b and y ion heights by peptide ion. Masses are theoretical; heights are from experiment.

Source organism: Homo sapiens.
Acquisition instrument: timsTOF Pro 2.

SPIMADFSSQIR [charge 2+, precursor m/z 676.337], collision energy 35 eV
	298.1761 100 b_3
	429.2166 24 b_4
	500.2537 31 b_5
	590.3256 25 y_5
	737.3940 41 y_6
	852.4210 18 y_7
	923.4581 41 y_8
	1054.4987 40 y_9
	1167.5826 43 y_10

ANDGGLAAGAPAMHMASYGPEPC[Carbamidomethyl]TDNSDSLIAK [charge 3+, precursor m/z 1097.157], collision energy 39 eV
	415.1572 56 b_5
	528.2413 62 b_6
	531.3501 79 y_5
	599.2784 53 b_7
	660.8087 95 y_12^2
	670.3155 68 b_8
	727.3369 52 b_9
	773.8563 54 y_14^2
	798.3741 52 b_10
	802.3671 75 y_15^2
	843.8718 94 b_18^2
	847.4520 27 y_8
	920.9089 86 b_20^2
	1063.5266 65 y_10
	1097.5044 75 b_13
	1246.5482 54 y_23^2
	1310.5775 56 y_25^2
	1320.6100 30 y_12
	1346.0961 51 y_26^2
	1381.6146 100 y_27^2

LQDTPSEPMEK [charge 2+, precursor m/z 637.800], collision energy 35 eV
	357.1768 52 b_3
	458.2245 34 b_4
	504.2487 44 y_4
	720.3232 35 y_6
	817.3760 77 y_7
	868.4047 58 b_8
	918.4237 49 y_8
	1033.4507 100 y_9

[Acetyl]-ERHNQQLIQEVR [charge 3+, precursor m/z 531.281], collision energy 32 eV
	379.2320 57 y_6^2
	531.2780 100 b_8^2
	531.2885 53 y_4
	579.2634 67 b_4
	659.8286 50 b_10^2
	709.3628 46 b_11^2
	948.4646 55 b_7

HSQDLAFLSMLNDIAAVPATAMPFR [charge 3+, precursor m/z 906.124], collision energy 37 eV
	326.6561 63 b_6^2
	353.1568 31 b_3
	419.2401 43 y_3
	445.7313 41 y_8^2
	468.1837 35 b_4
	495.2655 47 y_9^2
	500.2484 70 b_9^2
	550.2806 48 y_4
	581.2678 57 b_5
	621.3177 52 y_5
	622.3106 55 b_11^2
	622.8446 29 y_12^2
	652.3049 40 b_6
	679.3321 31 b_12^2
	722.3654 19 y_6
	736.8456 50 b_13^2
	737.3796 22 y_14^2
	793.3876 50 b_14^2
	793.4025 39 y_7
	799.3734 48 b_7
	828.9061 59 b_15^2
	859.4418 34 y_16^2
	864.4247 48 b_16^2
	890.4553 100 y_8
	912.4574 73 b_8
	913.9589 34 b_17^2
	989.5237 24 y_9
	999.4894 16 b_9
	1060.5608 53 y_10
	1130.5299 22 b_10
	1131.5979 20 y_11
	1243.6140 21 b_11
	1244.6820 14 y_12
	1246.6375 12 y_23^2
	1357.6569 11 b_12
	1359.7090 14 y_13
	1472.6838 30 b_13
	1473.7518 12 y_14
	1585.7679 11 b_14
	1656.8051 9 b_15

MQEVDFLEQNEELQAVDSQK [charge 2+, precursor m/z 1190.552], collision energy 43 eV
	477.2303 94 y_4
	488.2173 100 b_4
	647.3359 85 y_6
	775.3945 75 y_7
	992.4393 52 b_8
	1120.4979 15 b_9

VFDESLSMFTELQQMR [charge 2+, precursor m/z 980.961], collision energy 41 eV
	306.1594 56 y_2
	362.1711 33 b_3
	434.2180 39 y_3
	491.2137 55 b_4
	562.2766 100 y_4
	578.2457 52 b_5
	675.3607 51 y_5
	691.3297 8 b_6
	778.3618 51 b_7
	804.4033 46 y_6
	905.4509 53 y_7
	909.4022 20 b_8
	1052.5193 64 y_8
	1056.4707 20 b_9
	1183.5598 65 y_9
	1270.5918 57 y_10
	1383.6759 17 y_11
	1470.7080 37 y_12

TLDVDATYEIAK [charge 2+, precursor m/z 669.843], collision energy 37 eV
	215.1390 73 b_2
	330.1660 100 b_3
	460.2766 22 y_4
	623.3399 82 y_5
	716.3461 39 b_7
	724.3876 72 y_6
	795.4247 62 y_7
	910.4517 56 y_8
	1009.5201 56 y_9
	1124.5470 96 y_10
	1192.5732 65 b_11
	1237.6311 27 y_11

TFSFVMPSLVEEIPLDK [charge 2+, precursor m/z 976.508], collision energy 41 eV
	249.1234 100 b_2
	472.2766 66 y_4
	483.2238 48 b_4
	582.2922 49 b_5
	585.3607 38 y_5
	713.3327 56 b_6
	843.4458 55 y_7
	942.5142 48 y_8
	1055.5983 33 y_9
	1109.5699 25 b_10
	1239.6831 47 y_11
	1367.6552 20 b_12
	1370.7236 57 y_12
	1480.7393 34 b_13

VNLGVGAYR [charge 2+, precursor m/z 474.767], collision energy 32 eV
	214.1186 67 b_2
	338.1823 50 y_2
	409.2194 43 y_3
	466.2408 45 y_4
	565.3093 46 y_5
	622.3307 36 y_6
	735.4148 100 y_7
	849.4577 17 y_8

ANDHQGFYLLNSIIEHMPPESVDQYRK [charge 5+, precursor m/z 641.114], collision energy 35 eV
	438.1732 76 b_4
	466.2773 42 y_3
	561.2829 84 y_9^2
	566.2318 48 b_5
	594.3358 47 y_4
	609.8093 89 y_10^2
	623.2532 100 b_6
	709.3628 29 y_5
	737.3597 52 b_13^2
	743.8590 43 y_12^2
	770.3217 48 b_7
	808.4312 72 y_6
	864.9223 19 y_14^2
	895.4632 35 y_7
	933.3849 46 b_8
	964.9803 62 y_16^2
	1024.5059 59 y_8
	1121.5586 62 y_9
	1218.6113 28 y_10
	1349.6519 66 y_11